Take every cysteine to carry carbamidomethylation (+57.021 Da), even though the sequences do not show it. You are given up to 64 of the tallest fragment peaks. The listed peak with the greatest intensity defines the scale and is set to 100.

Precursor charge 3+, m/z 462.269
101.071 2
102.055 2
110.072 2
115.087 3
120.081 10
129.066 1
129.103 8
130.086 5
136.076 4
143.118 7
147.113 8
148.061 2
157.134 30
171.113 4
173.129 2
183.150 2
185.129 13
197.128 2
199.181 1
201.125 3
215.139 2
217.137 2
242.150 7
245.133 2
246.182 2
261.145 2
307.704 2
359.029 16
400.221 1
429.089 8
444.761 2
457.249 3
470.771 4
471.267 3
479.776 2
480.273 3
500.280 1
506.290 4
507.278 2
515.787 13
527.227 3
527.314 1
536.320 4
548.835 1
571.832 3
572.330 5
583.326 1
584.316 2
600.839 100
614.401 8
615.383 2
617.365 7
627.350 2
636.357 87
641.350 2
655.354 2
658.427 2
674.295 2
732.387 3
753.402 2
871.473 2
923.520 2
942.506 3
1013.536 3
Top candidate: LAGLAARDSLRLE, 99%
Molecular formula: C59H105N19O19; Monoisotopic mass: 1383.7834 Da; Bonds covered: 9 of 12; Protein's organism: Homo sapiens; Neutral mass: 1383.785 Da; Order not fixed by the main ion series: A6-R7, S9-R11
Ion assignments: y1 = 148.061, y2 = 261.145, y5 = 617.365, y6 = 732.387, y8^2 = 480.273, y9^2 = 515.787, y10^2 = 572.330, y11^2 = 600.839, y12^2 = 636.357, b2 = 185.129, b3 = 242.150, y3-NH3 = 400.221, y7-NH3 = 871.473, y8-NH3 = 942.506, y8-H2O^2 = 471.267, y9-NH3 = 1013.536, y9-NH3^2 = 507.278, y12-H2O^2 = 627.350, a2 = 157.134, int(AG-CO) = 101.071, int(AG) = 129.066, int(GL-CO) = 143.118, int(GL) = 171.113, int(SL-CO) = 173.129, int(SL) = 201.125, Imm-E = 102.055

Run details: Material from Homo sapiens was analysed. Recorded for this sample: method: Q Exactive, LC-MS/MS. Fragmentation = HCD.